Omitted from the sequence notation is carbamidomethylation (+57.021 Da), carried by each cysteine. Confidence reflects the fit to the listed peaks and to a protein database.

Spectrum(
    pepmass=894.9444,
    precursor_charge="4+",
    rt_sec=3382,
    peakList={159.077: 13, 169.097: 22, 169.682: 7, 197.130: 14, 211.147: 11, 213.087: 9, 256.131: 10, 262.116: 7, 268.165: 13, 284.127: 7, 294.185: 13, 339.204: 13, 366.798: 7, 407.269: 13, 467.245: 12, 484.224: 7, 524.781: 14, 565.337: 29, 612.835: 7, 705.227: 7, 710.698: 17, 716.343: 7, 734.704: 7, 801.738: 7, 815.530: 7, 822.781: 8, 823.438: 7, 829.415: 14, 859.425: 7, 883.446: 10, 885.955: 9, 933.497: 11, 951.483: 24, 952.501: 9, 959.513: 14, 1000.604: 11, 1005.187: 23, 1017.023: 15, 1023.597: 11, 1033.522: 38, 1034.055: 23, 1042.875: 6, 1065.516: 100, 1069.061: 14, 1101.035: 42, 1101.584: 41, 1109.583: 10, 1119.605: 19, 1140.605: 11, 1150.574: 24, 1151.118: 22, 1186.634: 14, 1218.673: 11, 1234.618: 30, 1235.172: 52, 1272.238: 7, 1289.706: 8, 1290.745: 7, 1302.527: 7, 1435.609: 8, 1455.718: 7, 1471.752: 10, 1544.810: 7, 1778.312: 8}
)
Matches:
1. SAPPVLPADSSSPAVAPDLFWGTYRPHVYFGM[Oxidation]K (good, 90%)
Modifications: oxidation on M32 | Chemical formula: C167H242N40O46S | Precursor error: -1.8 ppm | Intensity explained: 38% | Bond coverage: 9 of 32 | Protein: Mannosyl-oligosaccharide glucosidase (MOGS, Q13724) | Residues: 76-108 | Taxon: Homo sapiens | Neutral mass: 3575.748 Da
Assigned peaks: 159.077 -> b2; 256.131 -> b3; 268.165 -> int PAV; 284.127 -> int PAD; 294.185 -> int PPV; 339.204 -> int PAVA; 407.269 -> int PPVL; 565.337 -> b6; 716.343 -> int PDLFWG; 829.415 -> y13++; 1033.522 -> y17-CH4SO++; 1065.516 -> y17++; 1101.035 -> y18++; 1150.574 -> y9; 1234.618 -> y21++; 1544.810 -> b17

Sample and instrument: Organism: Homo sapiens. The spectra were recorded with HCD fragmentation.